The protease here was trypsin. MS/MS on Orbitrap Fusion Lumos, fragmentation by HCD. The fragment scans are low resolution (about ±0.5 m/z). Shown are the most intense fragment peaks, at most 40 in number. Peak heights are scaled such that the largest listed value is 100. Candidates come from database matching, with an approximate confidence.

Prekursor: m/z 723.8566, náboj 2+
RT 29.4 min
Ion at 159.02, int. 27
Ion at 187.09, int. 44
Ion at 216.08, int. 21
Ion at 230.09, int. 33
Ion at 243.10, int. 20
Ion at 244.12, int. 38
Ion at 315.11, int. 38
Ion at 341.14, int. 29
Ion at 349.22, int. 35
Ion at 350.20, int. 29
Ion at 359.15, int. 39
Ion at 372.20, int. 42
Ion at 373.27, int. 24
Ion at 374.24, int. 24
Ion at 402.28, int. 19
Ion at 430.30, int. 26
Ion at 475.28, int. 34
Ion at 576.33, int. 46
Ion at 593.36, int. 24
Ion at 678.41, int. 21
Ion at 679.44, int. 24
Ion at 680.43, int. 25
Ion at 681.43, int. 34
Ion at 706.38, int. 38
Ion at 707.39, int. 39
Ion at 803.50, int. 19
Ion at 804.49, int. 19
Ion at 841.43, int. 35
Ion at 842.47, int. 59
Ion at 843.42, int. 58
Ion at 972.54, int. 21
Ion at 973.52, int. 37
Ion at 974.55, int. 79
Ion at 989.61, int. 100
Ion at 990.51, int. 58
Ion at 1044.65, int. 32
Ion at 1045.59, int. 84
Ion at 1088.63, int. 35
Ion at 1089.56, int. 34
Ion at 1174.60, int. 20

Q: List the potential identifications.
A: GDGEVGENITTNLK
Chance of being right: 0.99

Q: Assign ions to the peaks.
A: b3 at 230.09, y2-NH3 at 243.10, b4-H2O at 341.14, b4 at 359.15, y3 at 374.24, y7++ at 402.28, a5 at 430.30, y4 at 475.28, y5 at 576.33, y7 at 803.50, b10 or y9-NH3 at 972.54, y9 at 989.61, y9 iso1 at 990.51, y10 at 1088.63

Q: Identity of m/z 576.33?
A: The ion y5 accounts for m/z 576.33: the last 5 residues (TTNLK), charge 1+.